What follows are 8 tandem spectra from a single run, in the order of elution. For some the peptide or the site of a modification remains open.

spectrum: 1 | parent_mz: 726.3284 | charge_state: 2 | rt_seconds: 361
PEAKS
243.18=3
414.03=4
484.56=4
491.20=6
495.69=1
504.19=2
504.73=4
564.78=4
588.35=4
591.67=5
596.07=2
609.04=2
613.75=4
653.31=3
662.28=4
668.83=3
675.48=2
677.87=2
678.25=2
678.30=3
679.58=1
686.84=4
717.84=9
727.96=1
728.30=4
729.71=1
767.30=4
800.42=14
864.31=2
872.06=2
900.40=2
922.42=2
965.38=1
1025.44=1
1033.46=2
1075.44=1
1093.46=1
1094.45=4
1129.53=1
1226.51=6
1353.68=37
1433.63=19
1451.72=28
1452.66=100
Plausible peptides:
- KPSDGS(ph)PDTKPSR (confidence 45%)
- KPS(ph)DGSPDTKPSR (confidence 45%)
The fragments leave the site open.
Species: Homo sapiens
Peaks accounted for for the first candidate:
| m/z | ion |
|---|---|
| 588.35 | y5 |
| 613.75 | y11++ |
| 662.28 | y12++ |
| 800.42 | y7 |
| 864.31 | b8 |
| 1075.44 | b10-H2O |
| 1093.46 | b10 |
| 1226.51 | y11 |

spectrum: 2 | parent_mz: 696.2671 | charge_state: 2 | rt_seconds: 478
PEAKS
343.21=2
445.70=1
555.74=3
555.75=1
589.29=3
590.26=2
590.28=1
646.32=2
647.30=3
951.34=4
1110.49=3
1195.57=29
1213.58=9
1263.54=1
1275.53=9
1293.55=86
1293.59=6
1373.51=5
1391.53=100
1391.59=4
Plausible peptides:
- GGS(ph)GYHSRS(ph)PAR (confidence 75%)
- GGS(ph)GYHS(ph)RSPAR (confidence 15%)
The fragments leave the site open.
Species: Homo sapiens
Peaks accounted for for the first candidate:
| m/z | ion |
|---|---|
| 343.21 | y3 |
| 445.70 | y7++ |
| 555.74 | y9++ |
| 590.26 | y10-H3PO4++ |
| 951.34 | b9-H3PO4 |
| 1110.49 | y9 |
| 1391.53 | parent |

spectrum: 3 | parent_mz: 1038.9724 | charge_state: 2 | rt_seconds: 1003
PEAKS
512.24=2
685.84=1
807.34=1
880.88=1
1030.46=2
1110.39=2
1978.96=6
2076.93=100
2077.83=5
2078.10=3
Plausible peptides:
- NSVQT(ph)PVENSTNSQHQVK (confidence 35%)
- NS(ph)VQTPVENSTNSQHQVK (confidence 10%)
- other (confidence 55%)
The fragments leave the site open.
Peaks accounted for for the first candidate:
| m/z | ion |
|---|---|
| 512.24 | b5-H3PO4 |
| 685.84 | y12++ |
| 1030.46 | parent-NH3++ |
| 2076.93 | parent |

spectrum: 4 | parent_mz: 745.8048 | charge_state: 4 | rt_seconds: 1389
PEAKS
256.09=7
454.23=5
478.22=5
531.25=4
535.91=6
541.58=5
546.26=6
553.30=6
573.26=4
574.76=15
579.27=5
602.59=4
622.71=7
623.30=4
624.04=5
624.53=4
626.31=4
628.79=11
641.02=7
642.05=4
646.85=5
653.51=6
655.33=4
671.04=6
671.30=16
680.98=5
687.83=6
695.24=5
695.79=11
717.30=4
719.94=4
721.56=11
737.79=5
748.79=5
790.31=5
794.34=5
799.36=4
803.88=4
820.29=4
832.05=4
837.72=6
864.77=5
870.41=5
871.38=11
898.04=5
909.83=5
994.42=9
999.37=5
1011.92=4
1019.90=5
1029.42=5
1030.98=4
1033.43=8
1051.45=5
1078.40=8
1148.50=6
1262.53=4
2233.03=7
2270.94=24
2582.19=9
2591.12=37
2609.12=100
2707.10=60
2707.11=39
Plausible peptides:
- DSAPELNVS(ph)SS(ph)ETEEDKEEAKPDGEK (confidence 10%)
- DSAPELNVS(ph)S(ph)SETEEDKEEAKPDGEK (confidence 10%)
- DS(ph)APELNVSS(ph)SETEEDKEEAKPDGEK (confidence 10%)
- DS(ph)APELNVSSS(ph)ETEEDKEEAKPDGEK (confidence 10%)
- other (confidence 60%)
The fragments leave the site open.
Peaks accounted for for the first candidate:
| m/z | ion |
|---|---|
| 256.09 | b3-H2O |
| 454.23 | PELN internal |
| 553.30 | PELNV internal |
| 623.30 | y11++ |
| 655.33 | y6-H2O |
| 687.83 | y12++ |
| 794.34 | y14-NH3++ |
| 994.42 | y17++ |
| 2609.12 | y23-H3PO4 |
| 2707.10 | y23 |

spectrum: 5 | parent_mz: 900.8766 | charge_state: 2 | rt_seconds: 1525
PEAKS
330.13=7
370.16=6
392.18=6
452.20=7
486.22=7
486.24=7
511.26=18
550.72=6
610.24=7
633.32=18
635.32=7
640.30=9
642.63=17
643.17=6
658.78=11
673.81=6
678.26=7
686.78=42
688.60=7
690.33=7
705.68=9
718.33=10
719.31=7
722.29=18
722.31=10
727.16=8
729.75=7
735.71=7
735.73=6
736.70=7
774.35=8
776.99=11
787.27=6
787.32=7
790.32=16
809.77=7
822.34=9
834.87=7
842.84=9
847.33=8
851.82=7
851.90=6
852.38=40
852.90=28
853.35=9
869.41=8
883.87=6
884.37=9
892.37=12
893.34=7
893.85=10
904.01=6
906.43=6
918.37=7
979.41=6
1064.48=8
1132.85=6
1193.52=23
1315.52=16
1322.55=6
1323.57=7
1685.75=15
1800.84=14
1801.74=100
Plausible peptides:
- EVEAGPGDQQGDS(ph)YLR (confidence 85%)
- EVEAGPGDQQGDSY(ph)LR (confidence 5%)
The fragments leave the site open.
Mass error: +1.3 ppm
Share of listed intensity explained: 20%
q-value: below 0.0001
Species: Homo sapiens
Peaks accounted for for the first candidate:
| m/z | ion |
|---|---|
| 486.22 | b5 |
| 635.32 | y5-H3PO4 |
| 640.30 | b7 |
| 678.26 | y12-NH3++ |
| 686.78 | y12++ |
| 722.29 | y13++ |
| 790.32 | y6 |
| 851.90 | parent-H3PO4++ |
| 892.37 | parent-NH3++ |
| 918.37 | y7 |
| 1315.52 | y11 |

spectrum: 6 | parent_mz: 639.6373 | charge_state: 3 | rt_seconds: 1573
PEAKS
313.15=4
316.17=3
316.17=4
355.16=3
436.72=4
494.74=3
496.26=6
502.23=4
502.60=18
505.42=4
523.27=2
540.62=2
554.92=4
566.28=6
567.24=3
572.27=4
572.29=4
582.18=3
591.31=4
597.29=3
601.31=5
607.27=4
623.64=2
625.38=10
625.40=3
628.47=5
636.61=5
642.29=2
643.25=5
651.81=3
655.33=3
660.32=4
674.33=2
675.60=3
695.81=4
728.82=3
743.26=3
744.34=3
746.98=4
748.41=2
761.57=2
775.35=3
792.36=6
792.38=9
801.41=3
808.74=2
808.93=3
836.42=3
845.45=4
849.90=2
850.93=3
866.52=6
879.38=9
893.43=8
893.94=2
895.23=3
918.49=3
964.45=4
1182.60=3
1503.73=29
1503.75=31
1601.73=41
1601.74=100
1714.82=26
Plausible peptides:
- MALPPQEDATAS(ph)PPRQK (confidence 90%)
Mass error: +2.0 ppm
Share of listed intensity explained: 34%
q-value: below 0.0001
Species: Homo sapiens
Peaks accounted for:
| m/z | ion |
|---|---|
| 316.17 | b3 |
| 355.16 | PQE internal |
| 567.24 | PPQED internal |
| 625.38 | y5 |
| 655.33 | y12-H3PO4++ |
| 695.81 | y12-NH3++ |
| 744.34 | y13-NH3++ |
| 775.35 | y6-NH3 |
| 792.36 | y14-H2O++ |
| 792.38 | y6 |
| 808.93 | y15-H3PO4++ |
| 893.43 | y16++ |
| 964.45 | y8 |
| 1503.75 | y14-H3PO4 |
| 1601.73 | y14 |
| 1714.82 | y15 |

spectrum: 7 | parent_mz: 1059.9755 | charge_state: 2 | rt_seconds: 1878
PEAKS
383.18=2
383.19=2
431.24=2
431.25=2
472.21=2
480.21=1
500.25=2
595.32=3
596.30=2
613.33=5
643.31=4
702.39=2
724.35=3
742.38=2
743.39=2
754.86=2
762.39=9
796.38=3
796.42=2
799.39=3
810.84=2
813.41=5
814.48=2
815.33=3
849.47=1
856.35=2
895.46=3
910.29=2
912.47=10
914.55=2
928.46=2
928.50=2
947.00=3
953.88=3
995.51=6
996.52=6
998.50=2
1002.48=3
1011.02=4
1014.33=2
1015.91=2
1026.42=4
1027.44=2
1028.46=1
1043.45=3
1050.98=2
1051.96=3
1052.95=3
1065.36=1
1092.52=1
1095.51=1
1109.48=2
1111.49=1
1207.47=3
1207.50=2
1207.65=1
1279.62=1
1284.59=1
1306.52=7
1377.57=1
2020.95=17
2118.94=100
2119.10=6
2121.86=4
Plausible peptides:
- VNQSALEAVT(ph)PS(ph)PSFQQR (confidence 90%)
Mass error: +8.5 ppm
Share of listed intensity explained: 59%
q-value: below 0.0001
Species: Homo sapiens
Peaks accounted for:
| m/z | ion |
|---|---|
| 431.24 | y3 |
| 500.25 | b5 |
| 595.32 | b6-H2O |
| 596.30 | b6-NH3 |
| 613.33 | b6 |
| 724.35 | b7-H2O |
| 742.38 | b7 |
| 762.39 | y6 |
| 796.38 | b8-NH3 |
| 813.41 | b8 |
| 895.46 | b9-NH3 |
| 912.47 | b9 |
| 928.46 | y8-H3PO4 |
| 995.51 | b10-H3PO4 |
| 1050.98 | parent-H2O++ |
| 1109.48 | y9-H3PO4 |
| 1207.47 | y9 |
| 1306.52 | y10 |
| 1377.57 | y11 |
| 2118.94 | parent |

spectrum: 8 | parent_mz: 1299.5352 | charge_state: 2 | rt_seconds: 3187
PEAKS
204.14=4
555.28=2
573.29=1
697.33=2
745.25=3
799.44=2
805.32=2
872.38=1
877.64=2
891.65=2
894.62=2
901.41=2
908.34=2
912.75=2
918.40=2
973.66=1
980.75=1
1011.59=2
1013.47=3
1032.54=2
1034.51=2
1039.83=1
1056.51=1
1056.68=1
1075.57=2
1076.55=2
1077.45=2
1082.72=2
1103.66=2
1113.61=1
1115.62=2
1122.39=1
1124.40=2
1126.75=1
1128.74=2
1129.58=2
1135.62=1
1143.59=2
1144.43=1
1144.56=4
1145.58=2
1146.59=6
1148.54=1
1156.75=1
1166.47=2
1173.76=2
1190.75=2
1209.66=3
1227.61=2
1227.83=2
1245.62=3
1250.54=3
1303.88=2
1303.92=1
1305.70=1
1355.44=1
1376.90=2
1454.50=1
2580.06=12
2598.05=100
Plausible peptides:
- VSSDALDTELLTMTDMMS(ph)EDEGK (confidence 85%)
- VSSDALDTELLTMT(ph)DMMSEDEGK (confidence 5%)
The fragments leave the site open.
Mass error: +3.3 ppm
Share of listed intensity explained: 57%
Species: Homo sapiens
Peaks accounted for for the first candidate:
| m/z | ion |
|---|---|
| 204.14 | y2 |
| 555.28 | b6-H2O |
| 573.29 | b6 |
| 908.34 | y8-H3PO4 |
| 918.40 | b9 |
| 1013.47 | b10-H2O |
| 1144.56 | b11 |
| 1227.61 | b12-H2O |
| 1245.62 | b12 |
| 1250.54 | parent-H3PO4++ |
| 1454.50 | y12 |
| 2598.05 | parent |

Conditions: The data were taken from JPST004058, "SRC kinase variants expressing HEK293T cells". The biological material was derived from Homo sapiens. Recorded for this sample: strain: HEK293T; material: cell lysate; extract: TiO2 phosphopeptide enrichment; genotype: GFP only (control). Proteolysis was carried out with trypsin.